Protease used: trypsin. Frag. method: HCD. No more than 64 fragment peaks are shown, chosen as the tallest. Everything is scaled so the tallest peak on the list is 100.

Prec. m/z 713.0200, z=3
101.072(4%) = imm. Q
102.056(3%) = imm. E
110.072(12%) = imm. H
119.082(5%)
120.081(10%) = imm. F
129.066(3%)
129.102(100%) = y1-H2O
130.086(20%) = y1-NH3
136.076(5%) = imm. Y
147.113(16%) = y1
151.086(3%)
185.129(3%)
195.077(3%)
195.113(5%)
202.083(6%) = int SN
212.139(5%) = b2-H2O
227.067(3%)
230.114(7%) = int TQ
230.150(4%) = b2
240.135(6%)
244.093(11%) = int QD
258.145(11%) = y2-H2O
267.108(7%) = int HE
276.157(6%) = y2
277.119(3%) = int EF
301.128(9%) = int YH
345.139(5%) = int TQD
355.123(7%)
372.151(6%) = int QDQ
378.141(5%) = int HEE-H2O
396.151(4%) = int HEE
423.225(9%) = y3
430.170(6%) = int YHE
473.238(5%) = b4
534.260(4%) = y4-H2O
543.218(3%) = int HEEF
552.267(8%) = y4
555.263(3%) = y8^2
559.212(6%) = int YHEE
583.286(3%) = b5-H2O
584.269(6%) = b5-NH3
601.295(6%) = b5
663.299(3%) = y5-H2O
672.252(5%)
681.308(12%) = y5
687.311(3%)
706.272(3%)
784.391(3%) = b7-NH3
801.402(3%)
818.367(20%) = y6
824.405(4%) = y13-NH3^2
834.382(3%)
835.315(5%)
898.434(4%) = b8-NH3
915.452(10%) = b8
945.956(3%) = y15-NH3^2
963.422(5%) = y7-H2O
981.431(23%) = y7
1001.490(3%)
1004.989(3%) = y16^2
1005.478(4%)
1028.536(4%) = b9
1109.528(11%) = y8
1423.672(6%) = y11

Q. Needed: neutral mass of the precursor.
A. Take the m/z, subtract 1.00728, multiply what remains by 3, and you get 2136.038 Da.

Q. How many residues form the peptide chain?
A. 17 residues in total.

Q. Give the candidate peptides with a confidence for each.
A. KTQDQISNIKYHEEFEK
Match confidence: 90%
Lower-ranked matches: nothing close

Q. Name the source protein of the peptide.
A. LIM and SH3 domain protein 1 (LASP1, Q14847), residues 112 to 128.